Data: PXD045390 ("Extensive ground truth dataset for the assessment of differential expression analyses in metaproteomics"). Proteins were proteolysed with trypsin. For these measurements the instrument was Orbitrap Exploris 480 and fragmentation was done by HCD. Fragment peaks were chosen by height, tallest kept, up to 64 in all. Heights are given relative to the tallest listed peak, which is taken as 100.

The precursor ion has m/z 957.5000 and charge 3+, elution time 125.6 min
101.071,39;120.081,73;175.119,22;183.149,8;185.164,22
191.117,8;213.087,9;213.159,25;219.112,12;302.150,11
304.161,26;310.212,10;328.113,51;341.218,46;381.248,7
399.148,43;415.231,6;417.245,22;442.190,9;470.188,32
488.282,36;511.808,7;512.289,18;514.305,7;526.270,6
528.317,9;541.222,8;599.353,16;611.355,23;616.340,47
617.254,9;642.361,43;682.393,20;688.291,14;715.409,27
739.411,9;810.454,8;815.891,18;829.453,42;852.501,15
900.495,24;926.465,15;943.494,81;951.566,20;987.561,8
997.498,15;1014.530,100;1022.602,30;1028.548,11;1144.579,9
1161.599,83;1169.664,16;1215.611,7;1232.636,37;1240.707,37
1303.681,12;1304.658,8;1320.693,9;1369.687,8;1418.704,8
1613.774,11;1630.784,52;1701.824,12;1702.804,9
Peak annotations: y(1) (175.12), y(2) (304.16), y(3) (417.25), y(4) (488.28), y(5) (616.34), y(6) (715.41), y(7) (829.45), y(7) 2+ (415.23), y(8) (943.49), y(9) (1014.53), y(10) (1161.60), y(11) (1232.64), y(12) (1303.68), y(13) (1418.70), y(15) (1630.78), y(15) 2+ (815.89), y(16) (1701.82), b(2) (213.16), b(3) (341.22), b(6) (642.36), b(7) (739.41), b(8) (852.50), b(9) (951.57), b(10) (1022.60), b(11) (1169.66), b(12) (1240.71), y(8)-NH3 (926.47), y(9)-NH3 (997.50), y(10)-NH3 (1144.58), y(11)-NH3 (1215.61), a(2) (185.16), internal AF-CO (191.12), internal PD (213.09), internal AF (219.11), internal PGF (302.15), internal PIV (310.21), internal PDD (328.11), internal PIVA (381.25), internal APDD (399.15), internal PDDAA (470.19), internal PGFPI (512.29), internal PIVAF (528.32), internal PIVAFA (599.35), internal PGFPIV (611.36), internal PDDAAF (617.25), Imm-Q (101.07), Imm-F (120.08)
Call: LVQPGFPIVAFAPDDAAFANNVQALER 99%
Mods: none | Formula: C132H200N34O38 | Matched intensity: 88% | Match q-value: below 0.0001